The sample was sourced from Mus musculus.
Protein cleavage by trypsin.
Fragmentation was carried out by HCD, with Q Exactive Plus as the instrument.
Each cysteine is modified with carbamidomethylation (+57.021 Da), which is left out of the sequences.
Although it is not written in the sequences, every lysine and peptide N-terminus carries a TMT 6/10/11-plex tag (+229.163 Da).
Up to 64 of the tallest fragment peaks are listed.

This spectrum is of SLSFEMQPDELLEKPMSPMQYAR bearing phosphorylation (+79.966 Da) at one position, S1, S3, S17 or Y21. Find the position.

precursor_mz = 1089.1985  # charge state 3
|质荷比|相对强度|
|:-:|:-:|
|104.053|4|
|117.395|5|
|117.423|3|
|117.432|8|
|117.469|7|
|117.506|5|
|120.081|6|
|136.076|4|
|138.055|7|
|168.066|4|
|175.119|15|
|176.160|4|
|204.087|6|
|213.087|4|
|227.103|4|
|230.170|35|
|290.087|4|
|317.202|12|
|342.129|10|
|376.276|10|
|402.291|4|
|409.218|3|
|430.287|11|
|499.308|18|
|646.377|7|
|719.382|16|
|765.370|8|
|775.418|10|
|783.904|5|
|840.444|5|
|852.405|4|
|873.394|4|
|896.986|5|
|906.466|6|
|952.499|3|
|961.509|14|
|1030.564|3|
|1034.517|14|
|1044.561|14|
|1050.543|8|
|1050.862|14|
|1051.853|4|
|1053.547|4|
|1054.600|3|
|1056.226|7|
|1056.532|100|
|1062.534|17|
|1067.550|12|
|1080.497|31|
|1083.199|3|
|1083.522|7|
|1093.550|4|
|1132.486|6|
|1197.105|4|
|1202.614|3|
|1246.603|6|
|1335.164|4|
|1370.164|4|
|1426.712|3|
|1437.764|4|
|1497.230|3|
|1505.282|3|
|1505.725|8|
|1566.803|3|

The modification resides on S3; written in full, SLS[Phospho]FEMQPDELLEKPMSPMQYAR. S3 fits b1 at 317.202 and b2 at 430.287; the alternative, S1, fails to. y10 2+ at 719.382, y14 2+ at 961.509 and y9 at 1080.497: consistent with S3, not with S17. It is S3, and not Y21, that fits y10 2+ at 719.382, y14 2+ at 961.509 and y9 at 1080.497.

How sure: 0.99
Fragment matches: 175.119 = y1, 409.218 = y3, 765.370 = y6, 852.405 = y7, 1080.497 = y9, 1437.764 = y10, 719.382 = y10 2+, 1566.803 = y11, 783.904 = y11 2+, 840.444 = y12 2+, 896.986 = y13 2+, 961.509 = y14 2+, 1067.550 = y16 2+, 1197.105 = y18 2+, 1335.164 = y20 2+, 317.202 = b1, 430.287 = b2, 873.394 = b5, 1132.486 = b7, 1093.550 = b14 2+, 952.499 = y14-H2O 2+, 499.308 = b3-H3PO4, 646.377 = b4-H3PO4, 775.418 = b5-H3PO4, 906.466 = b6-H3PO4, 1034.517 = b7-H3PO4, 1246.603 = b9-H3PO4, 1044.561 = b14-H3PO4 2+, 402.291 = a2, 1056.532 = precursor-H3PO4 3+, 1083.199 = precursor-H2O 3+, 1083.522 = precursor-NH3 3+, 213.087 = internal-PD, 342.129 = internal-PDE, 104.053 = immonium M, 120.081 = immonium F, 136.076 = immonium Y, 230.170 = cleaved tag